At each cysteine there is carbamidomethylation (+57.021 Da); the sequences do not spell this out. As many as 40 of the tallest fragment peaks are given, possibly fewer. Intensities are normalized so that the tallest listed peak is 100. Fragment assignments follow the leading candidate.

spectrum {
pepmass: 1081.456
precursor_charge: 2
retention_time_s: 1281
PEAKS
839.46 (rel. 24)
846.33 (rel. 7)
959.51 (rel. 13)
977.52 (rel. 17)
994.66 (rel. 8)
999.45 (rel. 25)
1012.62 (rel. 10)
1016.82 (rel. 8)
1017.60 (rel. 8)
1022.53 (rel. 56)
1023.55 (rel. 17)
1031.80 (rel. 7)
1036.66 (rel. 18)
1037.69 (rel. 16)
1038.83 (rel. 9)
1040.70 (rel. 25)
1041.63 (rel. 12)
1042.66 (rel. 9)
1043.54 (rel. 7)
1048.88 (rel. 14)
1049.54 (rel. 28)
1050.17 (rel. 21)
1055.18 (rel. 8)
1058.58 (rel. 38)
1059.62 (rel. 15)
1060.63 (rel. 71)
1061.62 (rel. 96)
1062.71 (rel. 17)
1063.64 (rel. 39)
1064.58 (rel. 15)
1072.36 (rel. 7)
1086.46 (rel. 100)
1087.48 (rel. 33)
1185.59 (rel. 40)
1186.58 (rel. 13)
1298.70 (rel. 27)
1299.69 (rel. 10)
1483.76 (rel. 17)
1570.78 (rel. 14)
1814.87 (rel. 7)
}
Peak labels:
ion	m/z
y7	839.46
y8	999.45
y9	1086.46
y10	1185.59
y11	1298.70
y13	1483.76
y14	1570.78
y16	1814.87
b9	977.52
b8-18	846.33
b9-18	959.51
b10-18	1058.58
precursor-18(2+)	1072.36
b10-18 iso1	1059.62
y9 iso1	1087.48
y10 iso1	1186.58
y11 iso1	1299.69
Sequence: M(ox)TVDESGQLVSCSM(ox)DDTVR (high, 90%)
Modifications: oxidation on M1 and oxidation on M14
Monoisotopic mass: 2160.8973 Da
Intensity explained: 44%
Species: Equus caballus
Observed mass: 2160.897 Da
Order not fixed by the main ion series: M1-V3, D4-E5, G7-Q8, S13-R19

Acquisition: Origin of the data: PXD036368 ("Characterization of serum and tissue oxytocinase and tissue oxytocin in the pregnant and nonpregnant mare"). The sample was prepared from Equus caballus. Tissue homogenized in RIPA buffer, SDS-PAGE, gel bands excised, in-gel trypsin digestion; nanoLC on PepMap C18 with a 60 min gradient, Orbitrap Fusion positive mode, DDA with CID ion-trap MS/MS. Peptides were generated by digestion with trypsin. MS instrument: Orbitrap Fusion. Fragment tolerance: 0.5 m/z.